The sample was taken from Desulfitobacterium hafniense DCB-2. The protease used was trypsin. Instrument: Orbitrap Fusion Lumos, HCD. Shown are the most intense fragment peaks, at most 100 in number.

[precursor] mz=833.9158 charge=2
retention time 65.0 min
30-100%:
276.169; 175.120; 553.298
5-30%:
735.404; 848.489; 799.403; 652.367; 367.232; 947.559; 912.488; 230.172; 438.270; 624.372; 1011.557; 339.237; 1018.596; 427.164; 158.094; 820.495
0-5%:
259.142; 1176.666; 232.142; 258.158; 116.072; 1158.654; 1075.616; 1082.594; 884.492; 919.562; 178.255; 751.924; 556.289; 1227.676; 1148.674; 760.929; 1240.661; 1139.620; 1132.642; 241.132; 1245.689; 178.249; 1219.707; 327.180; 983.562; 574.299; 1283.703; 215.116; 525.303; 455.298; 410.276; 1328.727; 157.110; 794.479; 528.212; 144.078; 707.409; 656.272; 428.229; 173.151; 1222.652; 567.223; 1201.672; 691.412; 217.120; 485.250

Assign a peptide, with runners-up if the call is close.
(tmt)-HADVM(ox)IVAGTC(triox)TR
Conf.: 90%

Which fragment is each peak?
175.120: y1; 276.169: y2; 427.164: y3; 528.212: y4; 656.272: y6; 367.232: b1; 438.270: b2; 553.298: b3; 652.367: b4; 799.403: b5; 912.488: b6; 1011.557: b7; 1082.594: b8; 1139.620: b9; 1240.661: b10; 157.110: y1-H2O; 158.094: y1-NH3; 258.158: y2-H2O; 259.142: y2-NH3; 567.223: y5-H2O; 735.404: b5-CH4SO; 848.489: b6-CH4SO; 947.559: b7-CH4SO; 1018.596: b8-CH4SO; 1075.616: b9-CH4SO; 1176.666: b10-CH4SO; 1222.652: b10-H2O; 339.237: a1; 410.276: a2; 525.303: a3; 624.372: a4; 884.492: a6; 983.562: a7; 230.172: whole tag